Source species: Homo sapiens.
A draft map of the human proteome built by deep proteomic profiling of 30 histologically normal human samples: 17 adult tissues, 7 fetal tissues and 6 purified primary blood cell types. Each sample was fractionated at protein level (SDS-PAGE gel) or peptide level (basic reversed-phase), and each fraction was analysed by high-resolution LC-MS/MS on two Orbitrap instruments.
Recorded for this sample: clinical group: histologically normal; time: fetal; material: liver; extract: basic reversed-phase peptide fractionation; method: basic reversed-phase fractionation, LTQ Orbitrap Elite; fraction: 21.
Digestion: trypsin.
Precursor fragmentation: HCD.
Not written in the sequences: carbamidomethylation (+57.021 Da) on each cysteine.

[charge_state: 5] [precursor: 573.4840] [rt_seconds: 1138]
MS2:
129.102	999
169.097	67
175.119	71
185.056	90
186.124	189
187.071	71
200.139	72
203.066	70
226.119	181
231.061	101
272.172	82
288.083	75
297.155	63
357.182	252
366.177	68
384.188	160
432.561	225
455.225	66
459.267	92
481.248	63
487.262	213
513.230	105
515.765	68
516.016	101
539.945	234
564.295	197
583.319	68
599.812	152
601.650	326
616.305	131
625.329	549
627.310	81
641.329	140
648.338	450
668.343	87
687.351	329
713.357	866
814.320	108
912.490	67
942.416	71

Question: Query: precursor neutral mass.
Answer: 2862.384 Da, calculated as (m/z − 1.00728) × 5.

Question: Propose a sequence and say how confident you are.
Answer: [Gln->pyro-Glu]-QGKSEGEDKPQSEGKPASQAKPESQPR, probability 99%

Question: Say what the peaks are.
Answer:
175.119 → y(1) +R
272.172 → y(2) +P
487.262 → y(4) +SQ
616.305 → y(5) +E
713.357 → y(6) +P
357.182 → y(6)++
912.490 → y(8) +AK
564.295 → y(10)++ +SQ
599.812 → y(11)++ +A
648.338 → y(12)++ +P
432.561 → y(12)+++
641.329 → y(18)+++
297.155 → b(3) +[Gln->pyro-Glu]-QGK
384.188 → b(4) +S
513.230 → b(5) +E
814.320 → b(8) +GED
942.416 → b(9) +K
366.177 → b(4)-H2O
169.097 → int(PA)
186.124 → int(GK)
187.071 → int(EG)
200.139 → int(AK)
226.119 → int(PQ)
455.225 → int(PASQA)
583.319 → int(PASQAK)
627.310 → int(PQSEGK)

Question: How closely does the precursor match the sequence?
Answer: Referenced to the computed m/z of 573.4822, the error is +3.2 ppm.

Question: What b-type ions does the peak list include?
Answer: b3, b4, b5, b8 and b9.

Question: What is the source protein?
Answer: Transcription elongation factor A protein-like 5 (TCEAL5, Q5H9L2), residues 75 to 101.